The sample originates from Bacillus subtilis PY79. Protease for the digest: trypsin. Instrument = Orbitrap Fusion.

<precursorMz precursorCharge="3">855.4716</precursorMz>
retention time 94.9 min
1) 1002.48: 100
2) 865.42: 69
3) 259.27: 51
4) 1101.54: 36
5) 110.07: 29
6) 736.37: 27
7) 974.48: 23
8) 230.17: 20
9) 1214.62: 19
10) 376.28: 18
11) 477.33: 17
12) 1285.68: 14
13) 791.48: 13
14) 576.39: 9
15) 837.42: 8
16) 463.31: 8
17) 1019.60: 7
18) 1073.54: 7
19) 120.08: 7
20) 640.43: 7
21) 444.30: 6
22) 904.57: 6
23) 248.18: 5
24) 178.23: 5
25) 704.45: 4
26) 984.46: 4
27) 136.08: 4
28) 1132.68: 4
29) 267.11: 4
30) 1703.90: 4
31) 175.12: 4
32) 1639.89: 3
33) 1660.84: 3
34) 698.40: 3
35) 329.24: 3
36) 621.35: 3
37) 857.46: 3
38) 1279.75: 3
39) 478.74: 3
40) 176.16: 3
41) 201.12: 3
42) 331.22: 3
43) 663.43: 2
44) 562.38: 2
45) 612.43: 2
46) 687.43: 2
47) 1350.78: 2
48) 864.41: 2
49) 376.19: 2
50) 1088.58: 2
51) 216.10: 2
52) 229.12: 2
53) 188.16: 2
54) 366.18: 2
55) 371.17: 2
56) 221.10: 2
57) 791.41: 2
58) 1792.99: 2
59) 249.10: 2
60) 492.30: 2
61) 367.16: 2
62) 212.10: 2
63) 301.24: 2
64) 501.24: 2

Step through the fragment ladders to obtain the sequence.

At charge 3+, a precursor m/z of 855.4716 gives a neutral mass of 2563.393 Da.

From the C-terminus, the y series, with water plus one proton (19.018) as its origin:
y1 376.28: +357.26 = K(+229.16)
y2 477.33: +101.05 = T
y3 576.39: +99.06 = V
y4 704.45: +128.06 = Q
y5 791.48: +87.03 = S
y6 904.57: +113.09 = L/I
y7 1019.60: +115.03 = D
y8 1132.68: +113.08 = L/I
y9 1279.75: +147.07 = F
y10 1350.78: +71.03 = A
The whole peptide (MH+) lies 1213.62 above the last y ion, matching residues not identified by this step

We read the b series from the N-terminus, starting from a proton (1.007):
b1 329.24: +328.23 = V with the terminal +229.16
b2 492.30: +163.06 = Y
b3 621.35: +129.05 = E
b4 736.37: +115.02 = D
b5 865.42: +129.05 = E
b6 1002.48: +137.06 = H
b7 1101.54: +99.06 = V
b8 1214.62: +113.08 = L/I
b9 1285.68: +71.06 = A
b? 1660.84: +375.16 = residues not identified by this step

The peptide in the match is [TMT6plex]-VYEDEHVLAFLDISQVTK[TMT6plex], at 2563.394 Da by calculation. The masses do not tell L from I, so that choice is not read from the ladders.

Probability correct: 99%
Assigned peaks:
immonium H	110.07
immonium F	120.08
immonium Y	136.08
internal IS	201.12
internal SQ	216.10
internal LD	229.12
intact tag	230.17
internal EH-H2O	249.10
internal EH	267.11
a1	301.24
b1	329.24
internal EHV	366.18
internal FLD	376.19
y1	376.28
y2	477.33
b2	492.30
y3	576.39
b3	621.35
y4-NH3	687.43
y4	704.45
b4	736.37
y5	791.48
a5	837.42
b5	865.42
y6	904.57
a6	974.48
b6-H2O	984.46
b6	1002.48
y7	1019.60
a7	1073.54
b7	1101.54
y8	1132.68
b8	1214.62
y9	1279.75
b9	1285.68
y10	1350.78
b12	1660.84